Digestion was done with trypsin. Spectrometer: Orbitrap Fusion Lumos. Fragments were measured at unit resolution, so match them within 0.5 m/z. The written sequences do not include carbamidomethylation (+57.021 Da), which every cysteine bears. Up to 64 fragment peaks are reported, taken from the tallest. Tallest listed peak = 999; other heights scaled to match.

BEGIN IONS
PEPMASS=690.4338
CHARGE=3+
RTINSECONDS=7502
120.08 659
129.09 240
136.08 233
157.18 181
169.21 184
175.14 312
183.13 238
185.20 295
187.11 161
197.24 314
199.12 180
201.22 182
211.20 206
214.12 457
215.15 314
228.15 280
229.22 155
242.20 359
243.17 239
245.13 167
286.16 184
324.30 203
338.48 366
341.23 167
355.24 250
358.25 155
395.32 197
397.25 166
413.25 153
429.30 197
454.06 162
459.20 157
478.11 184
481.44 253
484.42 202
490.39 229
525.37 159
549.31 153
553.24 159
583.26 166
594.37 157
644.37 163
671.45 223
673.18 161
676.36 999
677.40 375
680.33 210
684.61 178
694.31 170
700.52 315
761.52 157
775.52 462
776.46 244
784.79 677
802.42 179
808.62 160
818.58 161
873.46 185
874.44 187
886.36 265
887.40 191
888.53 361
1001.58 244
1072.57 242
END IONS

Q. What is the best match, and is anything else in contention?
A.
* QLLFPLLATALIVPYLKR (almost certain, 99%)

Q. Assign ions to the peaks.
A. 120.08 [imm. F] | 136.08 [imm. Y] | 175.14 [y1] | 214.12 [a2] | 242.20 [b2] | 286.16 [y2-NH3] | 355.24 [b3] | 490.39 [b9-H2O^2+] | 676.36 [y5] | 677.40 [y5 isotope] | 684.61 [prec-H2O^3+] | 775.52 [y6] | 776.46 [y6 isotope] | 784.79 [y14^2+] | 818.58 [b15-H2O^2+] | 888.53 [y7] | 1001.58 [y8] | 1072.57 [y9]

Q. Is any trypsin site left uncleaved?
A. The chain stayed uncut after K17, which makes 1.

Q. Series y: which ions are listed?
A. y1, y5, y6, y7, y8, y9 and y14.

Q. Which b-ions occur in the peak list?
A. b2 and b3.

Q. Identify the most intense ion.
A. m/z 676.36 corresponds to y5, i.e. the last 5 residues (PYLKR), charge 1+.